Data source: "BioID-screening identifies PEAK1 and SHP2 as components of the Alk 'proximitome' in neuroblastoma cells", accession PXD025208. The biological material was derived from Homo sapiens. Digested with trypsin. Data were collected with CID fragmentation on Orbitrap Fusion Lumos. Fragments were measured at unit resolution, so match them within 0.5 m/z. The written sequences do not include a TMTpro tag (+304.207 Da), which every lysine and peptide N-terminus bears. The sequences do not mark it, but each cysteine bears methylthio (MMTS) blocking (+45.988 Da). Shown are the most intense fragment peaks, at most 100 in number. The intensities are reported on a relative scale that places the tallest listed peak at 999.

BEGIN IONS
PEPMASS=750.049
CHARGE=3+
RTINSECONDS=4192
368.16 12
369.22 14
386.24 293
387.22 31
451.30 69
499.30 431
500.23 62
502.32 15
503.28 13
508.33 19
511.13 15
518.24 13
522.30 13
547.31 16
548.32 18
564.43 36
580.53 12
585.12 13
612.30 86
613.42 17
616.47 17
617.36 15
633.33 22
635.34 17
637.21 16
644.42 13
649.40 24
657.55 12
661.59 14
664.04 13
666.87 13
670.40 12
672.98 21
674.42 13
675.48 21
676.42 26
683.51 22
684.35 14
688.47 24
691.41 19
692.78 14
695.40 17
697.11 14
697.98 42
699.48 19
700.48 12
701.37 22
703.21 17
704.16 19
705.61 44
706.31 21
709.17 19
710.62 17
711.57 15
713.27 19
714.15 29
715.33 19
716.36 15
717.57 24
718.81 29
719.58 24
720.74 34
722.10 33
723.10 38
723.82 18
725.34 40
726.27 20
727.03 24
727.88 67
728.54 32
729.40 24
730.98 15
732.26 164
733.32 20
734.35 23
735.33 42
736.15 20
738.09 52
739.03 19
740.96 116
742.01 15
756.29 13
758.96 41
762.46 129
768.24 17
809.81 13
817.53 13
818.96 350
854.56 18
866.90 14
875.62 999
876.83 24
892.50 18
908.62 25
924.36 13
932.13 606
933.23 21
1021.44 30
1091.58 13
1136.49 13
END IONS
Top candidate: ESGNDTIDEEELILPNR, 0.99
Modified residues: only the fixed ones; Molecular formula: C88[13C]7H155N23[15N]2O37; Theoretical neutral mass: 2247.1191 Da; Share of listed intensity explained: 61%; Cleavages seen: 7 of 16; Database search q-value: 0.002; Taxon: Homo sapiens
Ion assignments: 386.24 y3, 499.30 y4, 612.30 y5, 725.34 y6, 1021.44 b7, 633.33 b9^2, 697.98 b10^2, 762.46 b11^2, 818.96 b12^2, 875.62 b13^2, 932.13 b14^2, 387.22 y3 iso1, 500.23 y4 iso1, 613.42 y5 iso1, 726.27 y6 iso1